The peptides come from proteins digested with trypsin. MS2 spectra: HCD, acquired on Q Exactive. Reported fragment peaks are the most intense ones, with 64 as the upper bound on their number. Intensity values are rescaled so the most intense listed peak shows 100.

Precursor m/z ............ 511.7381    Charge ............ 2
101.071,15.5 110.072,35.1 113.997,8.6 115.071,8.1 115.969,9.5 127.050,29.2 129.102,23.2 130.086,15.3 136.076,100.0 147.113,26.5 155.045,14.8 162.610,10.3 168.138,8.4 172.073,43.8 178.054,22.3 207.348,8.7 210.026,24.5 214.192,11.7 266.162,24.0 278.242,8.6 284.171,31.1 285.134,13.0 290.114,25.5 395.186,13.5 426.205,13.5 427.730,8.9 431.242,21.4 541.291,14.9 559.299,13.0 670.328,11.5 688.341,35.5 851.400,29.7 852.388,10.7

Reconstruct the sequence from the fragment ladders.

A precursor at m/z 511.7381 with charge 2+ means a neutral mass of 1021.462 Da.

The y-ion series, read from the C-terminus, with a start of 19.018 (water plus a proton):
y1 147.113: +128.095 = K
y2 284.171: +137.058 = H
y3 431.242: +147.071 = F
y4 559.299: +128.057 = Q
y5 688.341: +129.042 = E
y6 851.400: +163.059 = Y
From: last y ion; to: whole peptide (MH+); difference: 171.07 = a gap that fits G + N (order open)

Result: <171.07>YEQFHK, incomplete where a mass is shown.

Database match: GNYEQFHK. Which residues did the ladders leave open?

GN accounts for the 171.07 gap (calc. 171.064).
Calculated mass 1021.462 Da; observed 1021.462 Da.

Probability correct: 0.99
Labelled peaks: immonium Q at 101.071 | immonium H at 110.072 | y1-H2O at 129.102 | y1-NH3 at 130.086 | immonium Y at 136.076 | y1 at 147.113 | b2-NH3 at 155.045 | b2 at 172.073 | y2-H2O at 266.162 | y2 at 284.171 | internal FH at 285.134 | y6++ at 426.205 | y3 at 431.242 | y4-H2O at 541.291 | y4 at 559.299 | y5-H2O at 670.328 | y5 at 688.341 | y6 at 851.400